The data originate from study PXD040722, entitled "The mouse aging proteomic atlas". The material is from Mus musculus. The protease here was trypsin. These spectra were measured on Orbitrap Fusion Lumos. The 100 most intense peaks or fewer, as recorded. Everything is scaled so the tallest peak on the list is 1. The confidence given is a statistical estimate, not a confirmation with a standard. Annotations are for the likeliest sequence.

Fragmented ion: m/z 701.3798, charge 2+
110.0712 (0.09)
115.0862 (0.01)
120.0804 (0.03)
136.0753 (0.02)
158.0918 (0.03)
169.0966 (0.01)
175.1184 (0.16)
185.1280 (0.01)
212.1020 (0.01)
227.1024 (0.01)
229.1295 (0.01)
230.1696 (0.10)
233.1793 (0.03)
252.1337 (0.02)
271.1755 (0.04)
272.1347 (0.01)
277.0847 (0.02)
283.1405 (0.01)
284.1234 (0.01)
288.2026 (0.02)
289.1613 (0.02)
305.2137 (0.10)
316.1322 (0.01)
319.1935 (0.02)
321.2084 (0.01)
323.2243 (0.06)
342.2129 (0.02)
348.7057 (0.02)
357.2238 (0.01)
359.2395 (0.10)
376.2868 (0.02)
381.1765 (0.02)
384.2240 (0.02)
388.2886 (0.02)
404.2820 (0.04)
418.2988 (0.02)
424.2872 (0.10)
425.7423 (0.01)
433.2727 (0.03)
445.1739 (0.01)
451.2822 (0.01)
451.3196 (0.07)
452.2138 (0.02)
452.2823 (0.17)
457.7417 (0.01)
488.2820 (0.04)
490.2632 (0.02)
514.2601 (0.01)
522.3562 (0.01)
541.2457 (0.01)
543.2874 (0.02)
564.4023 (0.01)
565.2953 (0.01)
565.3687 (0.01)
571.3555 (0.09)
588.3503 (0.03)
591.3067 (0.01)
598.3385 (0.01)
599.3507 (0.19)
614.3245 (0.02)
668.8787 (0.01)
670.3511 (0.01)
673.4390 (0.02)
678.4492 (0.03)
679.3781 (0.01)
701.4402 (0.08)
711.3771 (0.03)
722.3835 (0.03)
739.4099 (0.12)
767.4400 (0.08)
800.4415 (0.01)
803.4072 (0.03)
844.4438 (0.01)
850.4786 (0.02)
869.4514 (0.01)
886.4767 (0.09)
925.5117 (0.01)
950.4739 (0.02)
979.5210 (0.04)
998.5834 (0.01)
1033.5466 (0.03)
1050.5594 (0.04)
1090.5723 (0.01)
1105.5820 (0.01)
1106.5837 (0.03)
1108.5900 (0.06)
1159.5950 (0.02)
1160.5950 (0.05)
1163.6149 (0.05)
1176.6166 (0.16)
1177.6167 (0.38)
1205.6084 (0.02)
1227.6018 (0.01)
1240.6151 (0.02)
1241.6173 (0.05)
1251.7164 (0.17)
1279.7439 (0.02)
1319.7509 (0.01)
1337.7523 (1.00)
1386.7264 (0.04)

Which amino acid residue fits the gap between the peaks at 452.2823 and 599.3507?
The observed gap, 147.0684, agrees with the residue mass of phenylalanine (F), 147.0684.

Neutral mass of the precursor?
By the relation M = (m/z − 1.00728) × 2, M is 1400.745 Da.

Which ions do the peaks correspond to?
599.3507 -> b2; 452.2823 -> b1; 175.1184 -> y1; 739.4099 -> y7-CH4SO; 359.2395 -> y3; 305.2137 -> intact tag; 424.2872 -> a1; 886.4767 -> y8-CH4SO; 571.3555 -> a2; 767.4400 -> b4; 979.5210 -> b6-CH4SO; 1050.5594 -> b7-CH4SO; 488.2820 -> y4; 271.1755 -> y2-NH3; 803.4072 -> y7; 158.0918 -> y1-NH3; 120.0804 -> Imm-F; 850.4786 -> b5-CH4SO; 950.4739 -> y8; 342.2129 -> y3-NH3; 288.2026 -> y2; 316.1322 -> internal-PAM[+15.9949]; 445.1739 -> internal-PAM[+15.9949]E

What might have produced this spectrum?
[+304.2071]-FFPAM[+15.9949]EALR
Assignment confidence: firm

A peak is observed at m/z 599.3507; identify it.
m/z 599.3507: b2, the first 2 residues (FF), charge 1+.

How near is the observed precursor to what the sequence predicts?
The calculated m/z equals 701.3796; accordingly, the error equals +0.2 ppm.

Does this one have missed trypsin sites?
Zero missed sites.

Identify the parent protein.
Trans-1,2-dihydrobenzene-1,2-diol dehydrogenase (Dhdh, Q9DBB8), residues 128 to 136; number of other genes with the same peptide: 1.